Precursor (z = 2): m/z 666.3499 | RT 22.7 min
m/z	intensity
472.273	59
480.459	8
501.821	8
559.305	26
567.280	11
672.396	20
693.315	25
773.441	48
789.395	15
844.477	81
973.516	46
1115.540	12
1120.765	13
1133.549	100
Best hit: VVC(+57.02)EATLSPEVK (confidence 99%)
Monoisotopic mass: 1330.6803 Da | Matched intensity: 85% | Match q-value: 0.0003 | Order not fixed by the main ion series: P9-K12
Peak identities: 472.27 y4, 559.31 y5, 567.28 y10++, 672.40 y6, 773.44 y7, 844.48 y8, 973.52 y9, 1115.54 y10-H2O, 1133.55 y10

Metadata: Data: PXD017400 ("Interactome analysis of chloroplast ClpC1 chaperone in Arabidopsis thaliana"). Derived from Arabidopsis thaliana. Digestion: trypsin. The peptides were measured on Q Exactive.